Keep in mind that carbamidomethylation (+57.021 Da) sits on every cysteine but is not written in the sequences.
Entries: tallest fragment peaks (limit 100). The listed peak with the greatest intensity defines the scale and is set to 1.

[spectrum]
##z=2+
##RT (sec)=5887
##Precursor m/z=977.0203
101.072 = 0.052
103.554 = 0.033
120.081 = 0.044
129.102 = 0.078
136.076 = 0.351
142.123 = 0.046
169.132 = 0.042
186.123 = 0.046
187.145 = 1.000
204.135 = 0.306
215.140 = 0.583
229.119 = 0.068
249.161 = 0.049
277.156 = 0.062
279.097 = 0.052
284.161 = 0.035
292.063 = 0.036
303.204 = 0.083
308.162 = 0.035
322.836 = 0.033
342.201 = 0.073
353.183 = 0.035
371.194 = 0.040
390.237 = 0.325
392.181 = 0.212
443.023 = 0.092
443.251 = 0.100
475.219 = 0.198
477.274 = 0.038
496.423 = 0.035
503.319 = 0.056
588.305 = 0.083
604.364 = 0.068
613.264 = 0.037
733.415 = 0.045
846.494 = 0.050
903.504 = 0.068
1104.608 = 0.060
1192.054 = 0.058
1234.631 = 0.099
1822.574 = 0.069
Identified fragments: 204.14 (y2 +GK) | 303.20 (y3 +V) | 390.24 (y4 +S) | 503.32 (y5 +I) | 604.36 (y6 +T) | 733.42 (y7 +E) | 846.49 (y8 +L) | 903.50 (y9 +G) | 1234.63 (y12 +MEA) | 215.14 (b2 +TI) | 443.25 (b4 +LD) | 129.10 (y1-H2O) | 186.12 (y2-H2O) | 588.31 (b5-H2O) | 187.15 (a2) | 229.12 (int. LD) | 249.16 (int. YL-CO) | 277.16 (int. YL) | 279.10 (int. DY) | 342.20 (int. ILD) | 371.19 (int. EAGL) | 392.18 (int. LDY) | 136.08 (imm(Y))
Peptide: TILDYLMEAGLETISVGK, firm, 99%
Mods: none
Formula: C87H145N19O29S
Calculated mass: 1952.0176 Da
Cleavages seen: 11 of 17

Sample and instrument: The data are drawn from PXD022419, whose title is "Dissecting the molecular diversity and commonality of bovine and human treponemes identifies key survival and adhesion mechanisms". Experimental condition: material: cell pellet. The digestion used trypsin. Instrument of acquisition: Q Exactive.